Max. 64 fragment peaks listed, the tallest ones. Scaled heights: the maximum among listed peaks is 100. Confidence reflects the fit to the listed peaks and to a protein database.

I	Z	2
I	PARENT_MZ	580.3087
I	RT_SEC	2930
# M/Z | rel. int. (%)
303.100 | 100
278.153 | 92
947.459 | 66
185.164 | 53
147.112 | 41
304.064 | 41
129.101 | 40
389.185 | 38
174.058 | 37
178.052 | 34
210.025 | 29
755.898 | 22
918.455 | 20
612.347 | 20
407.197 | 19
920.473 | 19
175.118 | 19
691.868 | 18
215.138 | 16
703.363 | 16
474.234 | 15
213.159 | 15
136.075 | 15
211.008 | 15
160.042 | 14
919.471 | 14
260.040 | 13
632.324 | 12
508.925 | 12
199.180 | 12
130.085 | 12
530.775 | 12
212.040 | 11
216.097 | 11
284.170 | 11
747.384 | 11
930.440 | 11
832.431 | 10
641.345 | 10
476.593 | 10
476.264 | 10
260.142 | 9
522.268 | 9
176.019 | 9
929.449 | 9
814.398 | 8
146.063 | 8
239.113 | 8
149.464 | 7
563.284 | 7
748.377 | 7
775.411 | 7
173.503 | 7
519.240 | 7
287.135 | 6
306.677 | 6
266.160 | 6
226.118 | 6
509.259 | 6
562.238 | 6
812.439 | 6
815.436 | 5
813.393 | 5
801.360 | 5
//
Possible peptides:
1. VLN[+0.9840]GYSLQHK - 0.99
Modifications: deamidation on N3
Calculated mass: 1158.6033 Da
Precursor mass error: -0.4 ppm
Explained intensity: 31%
Cleavages seen: 7 of 9
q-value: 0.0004
Source protein: Chromodomain-helicase-DNA-binding protein 4 (Chd4, Q6PDQ2)
Protein positions: 881-890
Protein's organism: Mus musculus
Measured neutral mass: 1158.603 Da
Order taken from the database: S6-Q8
Annotation: y8 = 947.459; a2 = 185.164; y1 = 147.112; y1-H2O = 129.101; y5 = 612.347; y8++ = 474.234; b2 = 213.159; imm Y = 136.075; y1-NH3 = 130.085; y9++ = 530.775; y2 = 284.170; y8-NH3 = 930.440; y7 = 832.431; y9-NH3++ = 522.268; y8-H2O = 929.449; y6 = 775.411; y5++ = 306.677; y2-H2O = 266.160

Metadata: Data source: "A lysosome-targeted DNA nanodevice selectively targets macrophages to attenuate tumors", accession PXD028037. Sample origin: Mus musculus. Digested with trypsin. Fragmentation was carried out by HCD, with Orbitrap Fusion Lumos as the instrument.